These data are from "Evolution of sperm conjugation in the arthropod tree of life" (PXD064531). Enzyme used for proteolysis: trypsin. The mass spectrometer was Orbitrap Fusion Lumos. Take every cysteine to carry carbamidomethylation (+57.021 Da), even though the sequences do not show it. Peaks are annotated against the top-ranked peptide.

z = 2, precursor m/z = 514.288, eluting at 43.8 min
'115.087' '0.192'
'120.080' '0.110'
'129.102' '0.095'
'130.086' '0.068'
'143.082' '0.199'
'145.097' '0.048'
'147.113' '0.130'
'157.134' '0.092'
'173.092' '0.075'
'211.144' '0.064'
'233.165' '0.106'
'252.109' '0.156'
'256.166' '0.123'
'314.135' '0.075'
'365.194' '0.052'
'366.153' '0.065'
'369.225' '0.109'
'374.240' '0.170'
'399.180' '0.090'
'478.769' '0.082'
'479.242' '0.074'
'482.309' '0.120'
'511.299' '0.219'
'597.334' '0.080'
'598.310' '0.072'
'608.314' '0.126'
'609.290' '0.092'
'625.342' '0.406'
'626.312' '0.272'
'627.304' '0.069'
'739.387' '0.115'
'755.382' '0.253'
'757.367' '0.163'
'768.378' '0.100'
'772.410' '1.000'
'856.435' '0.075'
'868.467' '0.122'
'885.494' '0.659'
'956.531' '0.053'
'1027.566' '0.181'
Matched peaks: 147.113: y1 +K; 374.240: y3 +NI; 511.299: y4 +H; 625.342: y5 +N; 772.410: y6 +F; 885.494: y7 +L; 956.531: y8 +A; 478.769: y8^2; 143.082: b2 +AA; 256.166: b3 +L; 768.378: b7; 129.102: y1-H2O; 130.086: y1-NH3; 608.314: y5-NH3; 755.382: y6-NH3; 868.467: y7-NH3; 115.087: a2; 1027.566: parent; 252.109: NH internal; 365.194: HNI internal; 366.153: NHN internal; 399.180: FNH internal; 120.080: imm F
Best hit: AALFNHNIK (near certain, 99%)
PTMs: none | Chemical formula: C47H74N14O12 | Calculated monoisotopic mass: 1026.5611 Da | Share of listed intensity explained: 73% | Bond coverage: 8 of 8 | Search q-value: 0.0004 | Protein match: Uncharacterized protein (g.36718, A0A1B6GTQ0) | Residues: 85-93 | Observed mass: 1026.561 Da | Specificity: one end was not made by the enzyme